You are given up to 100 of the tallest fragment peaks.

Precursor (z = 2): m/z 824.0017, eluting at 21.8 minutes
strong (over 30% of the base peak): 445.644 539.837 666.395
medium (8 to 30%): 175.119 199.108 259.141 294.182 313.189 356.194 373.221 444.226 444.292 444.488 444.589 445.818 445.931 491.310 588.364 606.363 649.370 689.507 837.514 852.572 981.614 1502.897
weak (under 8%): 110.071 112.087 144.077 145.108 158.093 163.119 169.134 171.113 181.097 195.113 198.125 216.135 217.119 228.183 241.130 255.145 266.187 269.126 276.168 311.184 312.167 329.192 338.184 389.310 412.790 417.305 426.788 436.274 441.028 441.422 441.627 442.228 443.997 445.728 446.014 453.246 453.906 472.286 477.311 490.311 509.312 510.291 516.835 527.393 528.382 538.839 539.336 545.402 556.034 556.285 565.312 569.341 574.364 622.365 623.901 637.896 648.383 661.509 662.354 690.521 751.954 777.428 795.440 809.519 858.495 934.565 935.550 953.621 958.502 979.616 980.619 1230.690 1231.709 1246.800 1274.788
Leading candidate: (itraq4)-K(itraq4)K(itraq4)YEPPVPTR
Chance of being right: 99%
Next best: none found
Elemental formula: C68[13C]9H127N18[15N]3O18; Calculated mass: 1645.9881 Da; Share of listed intensity explained: 52%; Backbone bonds with an ion: 9 of 9; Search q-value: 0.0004; Protein: 26S proteasome regulatory subunit 4 (PSMC1, P62191); Taxon: Homo sapiens
Annotation: 666.40 = y6, 539.84 = b5++, 175.12 = y1, 356.19 = y3-NH3, 373.22 = y3, 981.61 = b4, 294.18 = internal PPV, 649.37 = y6-NH3, 689.51 = b2, 852.57 = b3, 199.11 = internal PT, 259.14 = y2-NH3, 588.36 = b6++, 953.62 = a4, 569.34 = y5, 145.11 = intact tag, 661.51 = a2, 1230.69 = y9, 958.50 = y8, 171.11 = internal PT-CO, 158.09 = y1-NH3, 565.31 = internal K(itraq4)YE, 417.31 = b1, 648.38 = y6-H2O, 195.11 = internal PP, 112.09 = imm R-NH3, 795.44 = y7, 181.10 = internal PT-H2O, 637.90 = b7++, 777.43 = y7-H2O, 1246.80 = a7, 472.29 = y4, 1274.79 = b7, 276.17 = y2, 389.31 = a1

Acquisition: The sample is from Homo sapiens. The sample: strain: HCT116; material: cells; health: colorectal cancer; itraq mix: metastatic clone (116, 117) vs non-metastatic parent clone (114, 115). Protease for the digest: trypsin. Tandem mass spectra were obtained on LTQ Orbitrap Velos.